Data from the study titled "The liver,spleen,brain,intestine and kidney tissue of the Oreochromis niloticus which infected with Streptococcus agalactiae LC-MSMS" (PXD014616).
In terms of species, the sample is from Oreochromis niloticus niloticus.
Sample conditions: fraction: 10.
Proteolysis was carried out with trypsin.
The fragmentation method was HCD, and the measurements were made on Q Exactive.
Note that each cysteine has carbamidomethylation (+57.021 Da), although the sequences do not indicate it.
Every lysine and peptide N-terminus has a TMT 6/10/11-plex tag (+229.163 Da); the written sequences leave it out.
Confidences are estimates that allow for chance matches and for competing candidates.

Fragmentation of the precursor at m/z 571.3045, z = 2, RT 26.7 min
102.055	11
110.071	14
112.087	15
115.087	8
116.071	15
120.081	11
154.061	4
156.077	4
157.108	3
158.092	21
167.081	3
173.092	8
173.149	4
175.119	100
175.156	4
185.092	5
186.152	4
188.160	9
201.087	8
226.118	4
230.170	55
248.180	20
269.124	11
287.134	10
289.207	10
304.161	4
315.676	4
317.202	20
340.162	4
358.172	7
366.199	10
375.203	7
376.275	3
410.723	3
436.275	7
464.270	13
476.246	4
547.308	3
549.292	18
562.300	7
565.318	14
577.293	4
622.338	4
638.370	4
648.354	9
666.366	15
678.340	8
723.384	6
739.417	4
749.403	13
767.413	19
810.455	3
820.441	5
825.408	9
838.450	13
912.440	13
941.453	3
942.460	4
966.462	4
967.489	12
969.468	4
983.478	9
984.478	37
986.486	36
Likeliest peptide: SFTTTAER - 0.99
Mods: only the fixed ones; Formula: C46[13C]4H81N12[15N]O17; Precursor mass error: -2.9 ppm; Share of listed intensity explained: 63%; Backbone bonds with an ion: 7 of 7; Measured neutral mass: 1140.594 Da; Stretches of unproven order: none
What each peak is:
175.119 → y_1
304.161 → y_2
375.203 → y_3
476.246 → y_4
577.293 → y_5
678.340 → y_6
825.408 → y_7
317.202 → b_1
464.270 → b_2
565.318 → b_3
666.366 → b_4
767.413 → b_5
838.450 → b_6
967.489 → b_7
157.108 → y_1-H2O
158.092 → y_1-NH3
287.134 → y_2-NH3
358.172 → y_3-NH3
547.308 → b_3-H2O
648.354 → b_4-H2O
749.403 → b_5-H2O
820.441 → b_6-H2O
289.207 → a_1
436.275 → a_2
638.370 → a_4
739.417 → a_5
810.455 → a_6
562.300 → prec-H2O++
173.092 → internal-TA
201.087 → internal-AE
102.055 → immonium E
112.087 → immonium R-NH3
120.081 → immonium F
230.170 → whole tag